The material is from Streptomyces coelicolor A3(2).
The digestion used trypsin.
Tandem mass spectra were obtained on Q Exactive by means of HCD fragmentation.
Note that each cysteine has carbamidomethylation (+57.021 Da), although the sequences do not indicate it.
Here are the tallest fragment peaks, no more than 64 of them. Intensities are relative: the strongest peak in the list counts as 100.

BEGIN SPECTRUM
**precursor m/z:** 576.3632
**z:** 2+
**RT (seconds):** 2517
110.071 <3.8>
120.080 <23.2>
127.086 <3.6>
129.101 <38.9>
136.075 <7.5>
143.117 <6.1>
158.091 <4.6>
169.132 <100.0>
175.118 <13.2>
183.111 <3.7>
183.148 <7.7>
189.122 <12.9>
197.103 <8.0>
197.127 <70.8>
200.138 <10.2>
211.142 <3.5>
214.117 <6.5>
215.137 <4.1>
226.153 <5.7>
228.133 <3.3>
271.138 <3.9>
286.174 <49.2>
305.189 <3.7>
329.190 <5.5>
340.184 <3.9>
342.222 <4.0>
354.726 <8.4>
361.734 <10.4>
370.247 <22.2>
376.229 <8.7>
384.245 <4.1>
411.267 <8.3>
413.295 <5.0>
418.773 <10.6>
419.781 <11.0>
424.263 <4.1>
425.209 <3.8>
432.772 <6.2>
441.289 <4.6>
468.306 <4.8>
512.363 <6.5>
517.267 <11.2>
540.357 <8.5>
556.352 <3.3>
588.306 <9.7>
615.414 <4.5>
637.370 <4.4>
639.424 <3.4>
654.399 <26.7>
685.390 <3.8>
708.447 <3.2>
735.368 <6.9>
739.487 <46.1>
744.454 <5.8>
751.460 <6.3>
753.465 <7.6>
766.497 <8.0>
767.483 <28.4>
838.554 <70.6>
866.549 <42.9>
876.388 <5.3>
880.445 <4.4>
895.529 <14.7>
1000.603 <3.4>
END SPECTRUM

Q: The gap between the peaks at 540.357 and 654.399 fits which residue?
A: The interval measures 114.042 and matches asparagine (N), residue mass 114.043.

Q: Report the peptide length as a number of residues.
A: It contains 11 residues.

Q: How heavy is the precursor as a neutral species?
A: 1150.712 Da; that is (m/z − 1.00728) times 2.

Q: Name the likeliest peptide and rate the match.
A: GRKVVNIVPVA
Chance of being right: 0.99
Lower-ranked matches: n/a

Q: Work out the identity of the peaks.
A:
189.122 y2
197.103 b2-NH3
286.174 y3
342.222 b3
384.245 b7^2
413.295 a4
424.263 b4-NH3
441.289 b4
512.363 a5
540.357 b5
637.370 b6-NH3
654.399 b6
739.487 a7
767.483 b7
838.554 a8
866.549 b8

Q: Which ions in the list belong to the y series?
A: y2 and y3.

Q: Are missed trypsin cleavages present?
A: The peptide has 2, after R2 and K3.